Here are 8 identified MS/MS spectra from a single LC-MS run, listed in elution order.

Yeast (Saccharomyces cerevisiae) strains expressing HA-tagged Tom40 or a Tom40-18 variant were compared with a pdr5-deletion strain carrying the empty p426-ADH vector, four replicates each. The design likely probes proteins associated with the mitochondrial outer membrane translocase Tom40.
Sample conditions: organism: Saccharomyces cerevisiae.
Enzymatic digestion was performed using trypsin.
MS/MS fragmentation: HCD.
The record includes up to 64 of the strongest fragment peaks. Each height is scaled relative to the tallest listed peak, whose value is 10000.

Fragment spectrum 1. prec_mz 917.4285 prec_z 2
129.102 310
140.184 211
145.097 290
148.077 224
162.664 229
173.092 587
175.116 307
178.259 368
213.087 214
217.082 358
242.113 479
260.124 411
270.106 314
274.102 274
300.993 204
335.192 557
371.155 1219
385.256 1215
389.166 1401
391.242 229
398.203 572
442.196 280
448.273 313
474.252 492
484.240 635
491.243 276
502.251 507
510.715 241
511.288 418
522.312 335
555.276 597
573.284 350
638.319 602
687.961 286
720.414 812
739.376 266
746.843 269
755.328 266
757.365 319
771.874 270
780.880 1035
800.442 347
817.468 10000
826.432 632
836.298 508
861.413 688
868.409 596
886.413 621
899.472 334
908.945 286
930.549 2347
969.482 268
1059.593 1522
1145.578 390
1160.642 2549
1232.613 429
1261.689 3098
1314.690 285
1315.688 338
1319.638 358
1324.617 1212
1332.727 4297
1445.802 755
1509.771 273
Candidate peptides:
#1 TGDPGSSSGYVSYQISTK: strong, 90%
Formula: C78H120N20O31
Calculated monoisotopic mass: 1832.8428 Da
Explained intensity: 11%
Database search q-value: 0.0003
Matched peaks:
335.192 → y3
448.273 → y4
826.432 → y7
1145.578 → y10
1232.613 → y11
1319.638 → y12
780.880 → y15++
274.102 → b3
371.155 → b4
129.102 → y1-H2O
771.874 → y15-H2O++

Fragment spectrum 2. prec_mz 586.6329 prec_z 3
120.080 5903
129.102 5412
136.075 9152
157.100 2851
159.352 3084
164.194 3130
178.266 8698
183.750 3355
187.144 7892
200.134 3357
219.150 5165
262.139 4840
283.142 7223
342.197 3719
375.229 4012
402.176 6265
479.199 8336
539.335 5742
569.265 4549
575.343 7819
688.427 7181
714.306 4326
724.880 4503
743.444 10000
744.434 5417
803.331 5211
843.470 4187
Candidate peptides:
#1 YFHEHENIISILDK: strong, 90%
Formula: C81H120N20O24
Calculated monoisotopic mass: 1756.8784 Da
Explained intensity: 42%
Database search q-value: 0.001
Matched peaks:
262.139 → y2
375.229 → y3
575.343 → y5
688.427 → y6
714.306 → b5
479.199 → b7++
129.102 → y1-H2O
283.142 → a2
120.080 → immonium F
136.075 → immonium Y

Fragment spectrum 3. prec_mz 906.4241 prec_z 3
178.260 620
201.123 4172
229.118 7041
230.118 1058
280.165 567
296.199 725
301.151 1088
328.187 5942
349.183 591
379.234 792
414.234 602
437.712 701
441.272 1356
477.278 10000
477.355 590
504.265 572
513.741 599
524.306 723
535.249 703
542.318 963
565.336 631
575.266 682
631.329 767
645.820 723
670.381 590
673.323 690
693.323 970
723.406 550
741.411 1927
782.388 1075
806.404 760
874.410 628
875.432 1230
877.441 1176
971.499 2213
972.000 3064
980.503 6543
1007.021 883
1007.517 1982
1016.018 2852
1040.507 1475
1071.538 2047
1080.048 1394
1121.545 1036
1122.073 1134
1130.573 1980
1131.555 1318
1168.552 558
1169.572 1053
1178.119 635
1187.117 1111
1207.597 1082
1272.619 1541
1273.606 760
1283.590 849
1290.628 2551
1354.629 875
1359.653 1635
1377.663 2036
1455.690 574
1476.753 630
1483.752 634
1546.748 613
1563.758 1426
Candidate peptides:
#1 GHSHIVQDC[+71.0371]TLTADGAYALSASWDK: strong, 90%
Matched peaks:
535.249 → y4
693.323 → y6
806.404 → y7
877.441 → y8
1040.507 → y9
1168.552 → y11
1283.590 → y12
1354.629 → y13
1455.690 → y14
631.329 → b6
874.410 → b8
437.712 → b8++
575.266 → b10++
673.323 → b12-H2O++

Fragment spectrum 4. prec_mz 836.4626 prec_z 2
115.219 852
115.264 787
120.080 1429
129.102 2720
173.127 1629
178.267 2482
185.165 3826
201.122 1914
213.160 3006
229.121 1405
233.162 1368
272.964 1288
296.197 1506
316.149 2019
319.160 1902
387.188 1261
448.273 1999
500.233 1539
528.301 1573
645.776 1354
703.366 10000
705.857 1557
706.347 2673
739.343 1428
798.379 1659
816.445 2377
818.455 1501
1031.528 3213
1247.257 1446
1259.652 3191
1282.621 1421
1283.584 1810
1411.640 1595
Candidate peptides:
#1 LVTVDISQIPTSVDGK: strong, 90%
Formula: C73H126N18O26
Calculated monoisotopic mass: 1670.9091 Da
Explained intensity: 58%
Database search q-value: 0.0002
Matched peaks:
319.160 → y3
703.366 → y7
816.445 → y8
1031.528 → y10
1259.652 → y12
213.160 → b2
528.301 → b5
129.102 → y1-H2O
296.197 → b3-H2O
185.165 → a2
173.127 → int(VT-CO)
201.122 → int(VT)
316.149 → int(TVD)
500.233 → int(PTSVD)

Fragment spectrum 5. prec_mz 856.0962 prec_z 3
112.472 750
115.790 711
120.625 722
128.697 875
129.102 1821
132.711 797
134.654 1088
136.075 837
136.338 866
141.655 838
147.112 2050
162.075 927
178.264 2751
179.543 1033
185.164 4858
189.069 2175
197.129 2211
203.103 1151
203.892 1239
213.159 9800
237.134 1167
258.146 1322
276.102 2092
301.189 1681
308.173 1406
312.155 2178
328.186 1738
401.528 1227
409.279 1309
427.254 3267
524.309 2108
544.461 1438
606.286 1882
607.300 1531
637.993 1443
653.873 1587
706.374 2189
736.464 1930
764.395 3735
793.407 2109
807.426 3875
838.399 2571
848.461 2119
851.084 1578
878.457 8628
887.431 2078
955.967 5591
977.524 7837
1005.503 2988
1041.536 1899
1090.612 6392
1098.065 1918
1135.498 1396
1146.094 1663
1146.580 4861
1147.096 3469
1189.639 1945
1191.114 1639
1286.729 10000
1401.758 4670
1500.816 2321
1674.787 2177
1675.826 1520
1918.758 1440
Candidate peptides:
#1 GMSPLAVHVVNVLGGREEDGWSEK: strong, 90%
Formula: C111H176N32O36S
Calculated monoisotopic mass: 2565.2646 Da
Explained intensity: 21%
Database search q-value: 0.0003
Matched peaks:
147.112 → y1
606.286 → y5
1135.498 → y9
1674.787 → y15
887.431 → y16++
955.967 → y17++
1005.503 → y18++
1146.094 → y21++
764.395 → y21+++
189.069 → b2
276.102 → b3
793.407 → b8
129.102 → y1-H2O
258.146 → y2-H2O
Another precursor seems to contribute: LVVDPVLVATSGSSLAGK, charge 2, m/z 856.99; its peaks: b2 213.159, b4 427.254, b5 524.309, y8 706.374, y10 878.457, y11 977.524, y12 1090.612, y14 1286.729, y15 1401.758, y16 1500.816

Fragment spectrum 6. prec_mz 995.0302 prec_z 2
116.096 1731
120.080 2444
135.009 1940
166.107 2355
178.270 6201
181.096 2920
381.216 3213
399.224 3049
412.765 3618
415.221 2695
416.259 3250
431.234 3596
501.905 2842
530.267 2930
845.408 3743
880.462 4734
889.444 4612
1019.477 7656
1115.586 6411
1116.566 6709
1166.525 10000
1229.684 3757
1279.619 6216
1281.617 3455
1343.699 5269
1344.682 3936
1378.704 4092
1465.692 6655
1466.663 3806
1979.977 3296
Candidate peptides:
#1 VLPTLSVLFC[+71.0371]GEIDHFK: strong, 90%
Matched peaks:
431.234 → y3
845.408 → y7
1019.477 → y8
1166.525 → y9
1279.619 → y10
1378.704 → y11
1465.692 → y12
399.224 → int(PTLS)
120.080 → immonium F

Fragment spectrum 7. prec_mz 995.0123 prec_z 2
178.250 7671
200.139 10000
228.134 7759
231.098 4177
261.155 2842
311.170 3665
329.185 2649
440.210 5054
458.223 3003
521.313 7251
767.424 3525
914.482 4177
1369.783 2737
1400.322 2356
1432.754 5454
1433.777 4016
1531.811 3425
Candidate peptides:
#1 NITEVGTM[Oxidation]NVFFVFLNK: strong, 90%
Formula: C92H141N21O26S
Calculated monoisotopic mass: 1988.0077 Da
Explained intensity: 69%
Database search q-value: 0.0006
Matched peaks:
261.155 → y2
521.313 → y4
1432.754 → y12
1531.811 → y13
228.134 → b2
329.185 → b3
458.223 → b4
311.170 → b3-H2O
440.210 → b4-H2O
200.139 → a2
231.098 → int(TE)

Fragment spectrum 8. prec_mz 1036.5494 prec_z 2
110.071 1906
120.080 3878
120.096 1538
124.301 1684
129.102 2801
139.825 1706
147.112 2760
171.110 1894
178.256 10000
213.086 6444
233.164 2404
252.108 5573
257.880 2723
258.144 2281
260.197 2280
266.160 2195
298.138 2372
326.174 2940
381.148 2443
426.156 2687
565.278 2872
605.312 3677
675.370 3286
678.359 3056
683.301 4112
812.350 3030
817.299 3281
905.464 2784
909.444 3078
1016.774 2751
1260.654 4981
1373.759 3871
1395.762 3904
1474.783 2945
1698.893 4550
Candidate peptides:
#1 HNELALTFTEVIVEDLTK: strong, 90%
Formula: C93H150N22O31
Calculated monoisotopic mass: 2071.0837 Da
Explained intensity: 28%
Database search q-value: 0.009
Matched peaks:
147.112 → y1
605.312 → y5
252.108 → b2
381.148 → b3
565.278 → b5
678.359 → b6
129.102 → y1-H2O
909.444 → b8-NH3
110.071 → immonium H
120.080 → immonium F